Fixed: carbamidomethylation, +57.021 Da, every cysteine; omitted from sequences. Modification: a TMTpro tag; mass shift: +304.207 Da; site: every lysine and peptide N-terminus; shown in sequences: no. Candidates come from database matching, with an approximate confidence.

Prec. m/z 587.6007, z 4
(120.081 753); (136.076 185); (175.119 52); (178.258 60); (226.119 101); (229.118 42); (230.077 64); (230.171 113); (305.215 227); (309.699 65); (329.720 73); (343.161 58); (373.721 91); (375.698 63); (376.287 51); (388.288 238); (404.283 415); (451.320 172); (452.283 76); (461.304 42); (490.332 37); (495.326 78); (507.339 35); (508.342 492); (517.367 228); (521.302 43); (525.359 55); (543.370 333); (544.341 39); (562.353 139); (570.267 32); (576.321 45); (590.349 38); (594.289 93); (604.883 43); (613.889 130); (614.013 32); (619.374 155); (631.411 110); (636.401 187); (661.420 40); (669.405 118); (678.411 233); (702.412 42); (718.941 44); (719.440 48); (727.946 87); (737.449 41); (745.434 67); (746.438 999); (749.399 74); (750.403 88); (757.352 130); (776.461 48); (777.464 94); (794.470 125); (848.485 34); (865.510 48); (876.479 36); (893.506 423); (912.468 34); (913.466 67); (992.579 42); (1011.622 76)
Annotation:
120.081 F immonium
229.118 VE internal
230.077 ND internal
305.215 tag ion
343.161 IND internal
376.287 a1
404.283 b1
451.320 y1
490.332 y2-H2O
508.342 y2
517.367 b2
544.341 EK-H2O internal
562.353 EK internal
604.883 y6-H2O²⁺
613.889 y6²⁺
619.374 y3-NH3
631.411 b3
636.401 y3
661.420 VEK internal
669.405 y7-H2O²⁺
678.411 y7²⁺
718.941 y8-H2O²⁺
719.440 y4-H2O
727.946 y8²⁺
737.449 y4
746.438 b4
776.461 y5-H2O
777.464 b8²⁺
794.470 y5
865.510 a5
876.479 b5-NH3
893.506 b5
992.579 b6
Interpretation: VINDFVEKGTQGK
Estimated confidence: very high, 99%
Other possibilities: none in contention
Modified residues: only the fixed ones
Elemental formula: C87[13C]21H178N20[15N]6O30
Calculated mass: 2346.3729 Da
Precursor error: +0.3 ppm
Matched intensity: 69%
Order not shown by the fragments: none

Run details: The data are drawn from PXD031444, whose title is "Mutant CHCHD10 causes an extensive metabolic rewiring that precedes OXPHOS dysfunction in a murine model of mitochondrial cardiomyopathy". Source species: Mus musculus. Recorded for this sample: material: heart. The digesting enzyme was trypsin. Setup: Orbitrap Fusion Lumos, HCD.